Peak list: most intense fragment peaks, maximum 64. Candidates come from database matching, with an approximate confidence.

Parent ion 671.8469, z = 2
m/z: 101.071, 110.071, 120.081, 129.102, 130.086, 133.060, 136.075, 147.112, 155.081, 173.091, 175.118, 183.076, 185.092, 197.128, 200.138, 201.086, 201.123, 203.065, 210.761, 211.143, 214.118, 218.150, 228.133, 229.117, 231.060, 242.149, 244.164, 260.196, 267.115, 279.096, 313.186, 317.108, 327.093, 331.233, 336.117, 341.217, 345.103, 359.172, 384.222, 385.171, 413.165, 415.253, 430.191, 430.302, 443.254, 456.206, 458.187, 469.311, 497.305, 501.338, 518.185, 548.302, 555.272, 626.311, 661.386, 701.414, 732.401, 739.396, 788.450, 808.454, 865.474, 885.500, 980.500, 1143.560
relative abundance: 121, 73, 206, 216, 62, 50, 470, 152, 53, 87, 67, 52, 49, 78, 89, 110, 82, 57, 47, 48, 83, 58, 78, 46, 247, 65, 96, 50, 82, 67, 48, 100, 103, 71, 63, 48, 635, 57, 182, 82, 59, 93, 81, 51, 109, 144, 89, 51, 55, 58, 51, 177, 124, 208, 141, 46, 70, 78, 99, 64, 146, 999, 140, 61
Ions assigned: 147.112 = y1; 260.196 = y2; 331.233 = y3; 430.302 = y4; 501.338 = y5; 701.414 = y7; 788.450 = y8; 885.500 = y9; 443.254 = y9++; 231.060 = b2; 345.103 = b3; 458.187 = b4; 129.102 = y1-H2O; 130.086 = y1-NH3; 548.302 = y11-NH3++; 327.093 = b3-H2O; 203.065 = a2; 317.108 = a3; 430.191 = a4; 173.091 = internal-AE-CO; 183.076 = internal-AE-H2O; 185.092 = internal-PS; 200.138 = internal-NL-CO; 201.086 = internal-AE; 211.143 = internal-LP; 228.133 = internal-NL; 242.149 = internal-AVA; 385.171 = internal-PSAE; 456.206 = internal-PSAEA; 555.272 = internal-PSAEAV
Putative peptide: DDNLPSAEAVAIK
Assignment confidence: 99%
Elemental formula: C57H95N15O22
Monoisotopic mass: 1341.6776 Da
Precursor mass error: +1.2 ppm
Cleavages seen: 10 of 12
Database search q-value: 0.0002
From protein: Protein LONG AFTER FAR-RED 3-like (LOC116297822, A0A6P8I2F3)
Protein positions: 17-29
Precursor neutral mass: 1341.679 Da
Termini: one end was not made by the enzyme
Residues the ladder does not order: A7-E8

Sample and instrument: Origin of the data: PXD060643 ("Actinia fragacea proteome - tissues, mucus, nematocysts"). This one is from Actinia fragacea. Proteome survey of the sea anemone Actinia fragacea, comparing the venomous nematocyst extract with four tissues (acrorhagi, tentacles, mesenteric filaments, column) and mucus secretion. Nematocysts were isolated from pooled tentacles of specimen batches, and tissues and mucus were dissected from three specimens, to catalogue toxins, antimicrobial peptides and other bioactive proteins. The enzyme used for digestion was trypsin. The instrument used was Q Exactive HF.